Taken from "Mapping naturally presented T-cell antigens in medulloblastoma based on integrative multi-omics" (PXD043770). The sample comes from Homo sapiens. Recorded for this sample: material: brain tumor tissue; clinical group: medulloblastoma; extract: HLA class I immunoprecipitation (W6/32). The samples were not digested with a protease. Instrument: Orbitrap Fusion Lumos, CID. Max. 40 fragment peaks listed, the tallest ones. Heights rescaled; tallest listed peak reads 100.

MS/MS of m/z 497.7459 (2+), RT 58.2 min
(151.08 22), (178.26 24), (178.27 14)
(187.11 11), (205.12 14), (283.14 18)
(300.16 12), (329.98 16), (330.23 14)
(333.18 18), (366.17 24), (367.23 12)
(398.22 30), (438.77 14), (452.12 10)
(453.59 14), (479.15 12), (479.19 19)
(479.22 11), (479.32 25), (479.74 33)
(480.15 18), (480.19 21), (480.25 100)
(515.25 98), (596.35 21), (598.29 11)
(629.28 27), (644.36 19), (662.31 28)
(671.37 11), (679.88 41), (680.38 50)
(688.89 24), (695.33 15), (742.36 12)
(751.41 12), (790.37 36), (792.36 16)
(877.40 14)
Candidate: ALDSGAFQSV
Certainty: 99%
Molecular formula: C43H67N11O16
Calculated monoisotopic mass: 993.4767 Da
Share of listed intensity explained: 38%
Backbone bonds with an ion: 5 of 9
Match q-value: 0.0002
Fragment annotation:
y2-H2O 187.11
y2 205.12
b3 300.16
y3 333.18
y4 480.25
b6 515.25
b7 662.31
y7 695.33
b8 790.37
y8-H2O 792.36
b9 877.40